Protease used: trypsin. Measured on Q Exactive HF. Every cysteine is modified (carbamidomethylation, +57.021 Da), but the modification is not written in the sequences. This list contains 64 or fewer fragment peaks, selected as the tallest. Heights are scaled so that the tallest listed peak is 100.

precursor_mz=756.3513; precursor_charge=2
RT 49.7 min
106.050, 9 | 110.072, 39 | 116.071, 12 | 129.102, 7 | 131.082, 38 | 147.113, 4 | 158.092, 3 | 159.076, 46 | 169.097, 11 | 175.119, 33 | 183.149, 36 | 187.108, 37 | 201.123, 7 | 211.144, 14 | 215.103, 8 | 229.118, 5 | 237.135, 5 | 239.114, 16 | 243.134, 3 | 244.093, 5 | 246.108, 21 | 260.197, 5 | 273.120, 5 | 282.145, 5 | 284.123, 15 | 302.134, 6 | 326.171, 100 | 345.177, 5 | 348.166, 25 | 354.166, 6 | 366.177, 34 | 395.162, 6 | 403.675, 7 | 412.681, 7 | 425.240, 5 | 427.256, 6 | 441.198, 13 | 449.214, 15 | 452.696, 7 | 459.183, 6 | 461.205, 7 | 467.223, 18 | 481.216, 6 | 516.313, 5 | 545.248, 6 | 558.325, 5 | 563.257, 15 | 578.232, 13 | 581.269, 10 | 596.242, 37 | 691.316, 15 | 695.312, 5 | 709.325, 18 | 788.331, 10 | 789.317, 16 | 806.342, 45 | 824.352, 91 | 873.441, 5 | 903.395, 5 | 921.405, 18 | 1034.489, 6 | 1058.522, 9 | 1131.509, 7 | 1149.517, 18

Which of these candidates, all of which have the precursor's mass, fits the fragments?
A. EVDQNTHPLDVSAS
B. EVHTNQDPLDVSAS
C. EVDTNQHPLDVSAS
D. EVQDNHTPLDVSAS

B, that is, EVHTNQDPLDVSAS. Matched ions (b and y): 8 for A, 12 for B, 8 for C and 8 for D.

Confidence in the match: 99%
Annotation:
106.05  y1
110.07  immonium H
159.08  y2-H2O
169.10  internal-VS-H2O
183.15  internal-PL-CO
187.11  internal-VS
201.12  a2
211.14  internal-PL
215.10  internal-DV
229.12  b2
237.14  internal-VH
239.11  internal-HT
244.09  internal-QD
246.11  y3-H2O
284.12  internal-DVS-H2O
302.13  internal-DVS
326.17  internal-DPL
345.18  y4-H2O
348.17  b3-H2O
366.18  b3
403.68  b7-H2O^2
412.68  b7^2
425.24  internal-PLDV
441.20  internal-DPLD
449.21  b4-H2O
452.70  b8-NH3^2
459.18  internal-TNQD
461.21  b8^2
467.22  b4
481.22  internal-HTNQ
563.26  b5-H2O
581.27  b5
691.32  b6-H2O
695.31  b13-NH3^2
709.33  b6
806.34  b7-H2O
824.35  b7
903.40  b8-H2O
921.41  b8
1034.49  b9
1131.51  b10-H2O
1149.52  b10